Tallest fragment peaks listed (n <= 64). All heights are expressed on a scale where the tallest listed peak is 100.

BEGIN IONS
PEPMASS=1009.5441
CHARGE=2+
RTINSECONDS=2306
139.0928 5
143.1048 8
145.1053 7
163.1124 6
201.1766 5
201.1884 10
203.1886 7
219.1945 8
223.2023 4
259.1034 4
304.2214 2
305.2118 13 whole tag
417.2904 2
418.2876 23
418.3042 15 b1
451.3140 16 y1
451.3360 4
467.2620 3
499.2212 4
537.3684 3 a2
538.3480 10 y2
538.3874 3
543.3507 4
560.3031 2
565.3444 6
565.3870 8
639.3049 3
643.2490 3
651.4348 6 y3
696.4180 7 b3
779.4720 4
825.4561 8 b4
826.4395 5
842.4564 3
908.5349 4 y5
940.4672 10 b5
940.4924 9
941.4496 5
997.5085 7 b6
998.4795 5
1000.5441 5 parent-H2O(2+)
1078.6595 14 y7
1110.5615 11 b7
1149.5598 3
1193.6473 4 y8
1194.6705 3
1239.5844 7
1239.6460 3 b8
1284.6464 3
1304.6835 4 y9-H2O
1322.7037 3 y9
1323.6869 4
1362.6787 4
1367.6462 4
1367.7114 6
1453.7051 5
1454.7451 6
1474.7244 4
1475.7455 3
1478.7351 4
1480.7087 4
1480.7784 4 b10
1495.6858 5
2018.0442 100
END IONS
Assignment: (itraq8)-LFMEN(deam)GIEQLSK(itraq8) - very strong, 98%
Mass error: -13.8 ppm | Share of listed intensity explained: 31% | Neutral mass: 2017.074 Da

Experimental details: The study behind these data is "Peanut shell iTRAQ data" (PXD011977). This one is from Arachis hypogaea. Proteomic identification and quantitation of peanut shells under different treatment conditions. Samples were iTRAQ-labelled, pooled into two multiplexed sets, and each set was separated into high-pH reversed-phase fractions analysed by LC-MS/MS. Experimental condition: run type: fraction series; material: shell; extract: high-pH reversed-phase peptide fraction; itraq channels: mixed treatment conditions. The peptides result from digestion with trypsin. Note that the instrument was TripleTOF 5600.